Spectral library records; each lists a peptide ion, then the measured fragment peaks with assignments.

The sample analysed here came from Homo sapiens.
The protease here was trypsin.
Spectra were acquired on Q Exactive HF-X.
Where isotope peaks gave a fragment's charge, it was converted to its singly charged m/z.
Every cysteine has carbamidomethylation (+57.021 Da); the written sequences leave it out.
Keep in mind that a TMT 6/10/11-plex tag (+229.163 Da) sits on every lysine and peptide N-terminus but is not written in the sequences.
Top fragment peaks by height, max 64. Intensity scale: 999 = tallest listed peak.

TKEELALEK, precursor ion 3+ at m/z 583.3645
[1749.085,999];
[1731.078,51];
[1591.960,944];
[1573.941,66];
[1519.923,74];
[1439.847,58];
[1438.852,28];
[1434.830,148];
[1418.874,36];
[1391.828,32];
[1373.814,82];
[1244.772,97];
[1148.681,41];
[1145.659,78];
[1130.685,340] (b6);
[1117.665,61];
[1103.694,62];
[1087.646,41];
[1059.648,259] (b5);
[1040.503,108];
[1031.653,133] (a5);
[1016.616,49];
[974.563,53];
[957.466,44];
[947.566,258];
[929.470,73];
[918.568,190];
[903.525,44];
[817.520,125] (b3);
[803.528,45];
[790.439,27];
[789.525,68] (a3);
[771.400,33];
[716.463,323];
[689.441,168] (y4);
[688.475,36] (b2);
[618.404,140] (y3);
[578.355,39];
[561.344,56];
[505.318,195] (y2);
[487.308,32] (y2-H2O);
[473.785,173] (b4++);
[386.261,44];
[376.277,320] (y1);
[358.233,41];
[331.218,54] (b1);
[330.271,30];
[248.181,78];
[230.171,861] (intact tag);
[229.167,27];
[188.160,57];
[186.153,51];
[176.160,62];
[175.157,37];
[175.119,118];
[173.150,82];
[158.136,37];
[157.134,28];
[156.124,27];
[155.126,29];
[136.076,72];
[120.081,108];
[110.071,188];
[102.055,37] (immonium E)
Confidence: high

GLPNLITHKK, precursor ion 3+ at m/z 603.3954
[1654.056,93];
[1651.047,144];
[1650.909,296];
[1543.967,120];
[1408.909,92] (y8);
[1120.674,28];
[1048.602,34];
[989.633,28];
[971.644,35] (y4);
[894.568,26];
[870.595,42] (y3);
[786.458,28];
[776.366,51];
[775.363,27];
[733.535,35] (y2);
[724.459,43] (b5);
[688.366,82];
[658.372,28];
[627.313,44];
[611.373,81] (b4);
[590.409,27] (y6-H2O++);
[575.344,42];
[575.283,94];
[558.349,31];
[504.270,45];
[486.325,37] (y4++);
[477.324,62] (y4-H2O++);
[464.251,30];
[445.263,32];
[401.782,26];
[400.277,117] (b2);
[386.261,68];
[376.277,288] (y1);
[372.282,85] (a2);
[343.255,59];
[330.271,33];
[325.188,29] (internal-LPN);
[315.260,41];
[313.244,39];
[287.193,98] (b1);
[273.213,28];
[248.182,93];
[230.171,999] (intact tag);
[212.103,34];
[188.160,58];
[186.153,52];
[176.160,45];
[175.157,36];
[175.119,216];
[173.150,74];
[158.136,35];
[158.131,30];
[158.093,31];
[156.124,47];
[155.126,39];
[143.118,52];
[136.076,77];
[133.043,32];
[120.081,76];
[112.087,29];
[110.072,207] (immonium H);
[104.053,37];
[102.055,35];
[101.071,38]
Confidence: high

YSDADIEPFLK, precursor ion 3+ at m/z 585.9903
[1284.765,74];
[983.601,139];
[916.557,129];
[898.547,247];
[894.445,70] (b6);
[831.504,122];
[813.494,274];
[787.477,831];
[781.359,894] (b5);
[769.466,370];
[761.461,173];
[743.451,75];
[733.483,269] (y4);
[728.440,217];
[702.424,698];
[684.414,570];
[676.409,999];
[666.332,80] (b4);
[650.393,921];
[643.387,110];
[636.430,229] (y3);
[632.382,402];
[624.377,342];
[606.367,108];
[599.361,134];
[595.294,199] (b3);
[591.356,104];
[573.345,155];
[565.340,377];
[558.335,156];
[547.330,317];
[539.324,802];
[521.314,375];
[513.308,463];
[489.361,414] (y2);
[487.291,87];
[428.255,71];
[402.240,96];
[376.277,609] (y1);
[376.224,69];
[331.700,87];
[329.703,508];
[317.185,78];
[291.171,93];
[276.166,72];
[265.156,69];
[248.153,236];
[245.129,84];
[235.145,99];
[230.171,524] (intact tag);
[217.134,185];
[214.235,96];
[195.113,107];
[192.618,113];
[190.123,113];
[175.120,66];
[164.108,113];
[159.092,140];
[138.092,96];
[136.076,66] (immonium Y);
[120.081,190] (immonium F);
[112.076,73];
[110.072,203];
[102.055,120] (immonium E)
Confidence: high